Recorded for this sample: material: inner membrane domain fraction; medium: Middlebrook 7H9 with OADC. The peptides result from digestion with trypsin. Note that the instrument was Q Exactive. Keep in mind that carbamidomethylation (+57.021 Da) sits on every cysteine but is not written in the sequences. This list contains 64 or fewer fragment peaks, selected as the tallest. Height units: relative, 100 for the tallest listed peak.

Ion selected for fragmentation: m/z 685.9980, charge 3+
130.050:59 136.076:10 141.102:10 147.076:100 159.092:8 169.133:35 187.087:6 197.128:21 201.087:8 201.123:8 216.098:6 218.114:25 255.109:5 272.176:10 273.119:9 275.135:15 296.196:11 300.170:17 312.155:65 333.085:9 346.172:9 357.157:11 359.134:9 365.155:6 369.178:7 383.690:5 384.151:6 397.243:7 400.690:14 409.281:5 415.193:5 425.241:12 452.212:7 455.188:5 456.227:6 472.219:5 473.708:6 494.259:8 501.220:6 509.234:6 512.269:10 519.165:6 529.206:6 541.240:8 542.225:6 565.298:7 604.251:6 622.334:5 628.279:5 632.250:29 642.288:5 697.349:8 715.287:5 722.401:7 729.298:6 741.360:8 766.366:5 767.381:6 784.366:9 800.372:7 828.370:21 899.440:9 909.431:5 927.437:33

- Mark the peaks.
  y1 +Q 147.08, y2 +A 218.11, y3 +G 275.14, y4 +A 346.17, b2 +LW 300.17, b4 +GD 472.22, b5 +C 632.25, b6 +P 729.30, b7 +V 828.37, b8 +V 927.44, y1-NH3 130.05, y2-NH3 201.09, y5-H2O 415.19, b8-H2O 909.43, a2 272.18, a5 604.25, a7 800.37, a8 899.44, int(PV-CO) 169.13, int(PV) 197.13, int(LS) 201.12, int(SAG) 216.10, int(SAN-H2O) 255.11, int(SAN) 273.12, int(PVV) 296.20, int(PVD) 312.16, int(GDC) 333.09, int(CPV) 357.16, int(WGD) 359.13, int(PVDL) 425.24, int(CPVV) 456.23, int(PVDLS) 512.27, int(WGDC) 519.17, Imm-W 159.09

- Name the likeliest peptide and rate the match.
  LWGDCPVVPVDLSANSAGAQ [secure, 99%]

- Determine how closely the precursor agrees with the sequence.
  Referenced to the computed m/z of 685.9983, the error is -0.5 ppm.

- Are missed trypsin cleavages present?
  It has none.

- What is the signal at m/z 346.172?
  m/z 346.172: y4, the last 4 residues (AGAQ), charge 1+.

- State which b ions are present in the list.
  b2, b4, b5, b6, b7 and b8.